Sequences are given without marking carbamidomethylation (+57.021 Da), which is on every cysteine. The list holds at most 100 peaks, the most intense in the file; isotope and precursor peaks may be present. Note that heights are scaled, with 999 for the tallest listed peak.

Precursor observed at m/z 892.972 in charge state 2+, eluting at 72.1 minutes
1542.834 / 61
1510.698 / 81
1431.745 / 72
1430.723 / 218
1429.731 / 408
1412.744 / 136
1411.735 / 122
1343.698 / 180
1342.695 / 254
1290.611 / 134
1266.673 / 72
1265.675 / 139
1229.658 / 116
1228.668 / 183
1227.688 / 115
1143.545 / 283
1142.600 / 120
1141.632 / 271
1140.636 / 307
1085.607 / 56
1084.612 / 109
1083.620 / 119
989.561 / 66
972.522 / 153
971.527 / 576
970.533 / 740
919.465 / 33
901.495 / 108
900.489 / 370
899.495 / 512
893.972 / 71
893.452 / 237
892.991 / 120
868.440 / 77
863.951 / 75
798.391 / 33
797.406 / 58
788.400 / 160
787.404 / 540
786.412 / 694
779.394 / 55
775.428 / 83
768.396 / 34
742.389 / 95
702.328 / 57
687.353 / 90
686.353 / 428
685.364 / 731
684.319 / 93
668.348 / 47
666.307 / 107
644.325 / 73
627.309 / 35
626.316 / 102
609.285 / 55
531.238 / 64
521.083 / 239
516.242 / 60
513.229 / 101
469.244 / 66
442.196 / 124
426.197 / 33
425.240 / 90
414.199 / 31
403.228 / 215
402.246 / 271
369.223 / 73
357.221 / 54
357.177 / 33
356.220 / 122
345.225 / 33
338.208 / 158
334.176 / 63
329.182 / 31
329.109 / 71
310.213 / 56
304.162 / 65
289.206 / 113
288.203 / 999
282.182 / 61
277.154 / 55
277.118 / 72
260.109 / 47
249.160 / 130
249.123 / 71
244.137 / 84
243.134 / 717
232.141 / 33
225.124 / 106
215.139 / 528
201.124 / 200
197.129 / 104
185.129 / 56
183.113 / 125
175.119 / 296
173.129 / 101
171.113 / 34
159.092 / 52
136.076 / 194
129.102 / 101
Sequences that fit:
1) ELLSN[Deamidated]SGLAITPADNLR (confidence 95%)
Formula: C76H129N21O28
Calculated mass: 1783.9316 Da
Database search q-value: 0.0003
Protein: Succinate--CoA ligase [ADP-forming] subunit beta (sucC, Q1D6I9)
Position in protein: 359-375
Protein's organism: Myxococcus xanthus
Residues whose order the peaks leave open: E1-L2, N5-S6, P12-D14
Fragment assignments:
m/z 175.119: y1
m/z 288.203: y2
m/z 402.246: y3
m/z 685.364: y6
m/z 786.412: y7
m/z 899.495: y8
m/z 970.533: y9
m/z 1083.620: y10
m/z 1140.636: y11
m/z 1342.695: y13
m/z 1429.731: y14
m/z 243.134: b2
m/z 356.220: b3
m/z 702.328: b7
m/z 768.396: y7-H2O
m/z 225.124: b2-H2O
m/z 338.208: b3-H2O
m/z 425.240: b4-H2O
m/z 684.319: b7-H2O
m/z 797.406: b8-H2O
m/z 798.391: b8-NH3
m/z 868.440: b9-H2O
m/z 215.139: a2
m/z 171.113: int(GL)
m/z 173.129: int(LS-CO)
m/z 183.113: int(LS-H2O)
m/z 185.129: int(LA)
m/z 201.124: int(LS)
m/z 329.182: int(SGLA)
m/z 414.199: int(ADNL)
m/z 244.137: b2 isotope
m/z 289.206: y2 isotope
m/z 357.221: b3 isotope
m/z 1141.632: y11 isotope
m/z 1343.698: y13 isotope
m/z 1430.723: y14 isotope

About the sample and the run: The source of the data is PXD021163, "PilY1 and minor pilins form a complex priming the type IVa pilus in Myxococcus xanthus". The sample was sourced from Myxococcus xanthus DK 1622. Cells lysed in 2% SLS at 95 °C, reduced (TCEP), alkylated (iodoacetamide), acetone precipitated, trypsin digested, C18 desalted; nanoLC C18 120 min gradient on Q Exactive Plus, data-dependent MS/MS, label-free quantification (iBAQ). Recorded for this sample: strain: DK1622 derivative. Digestion: trypsin.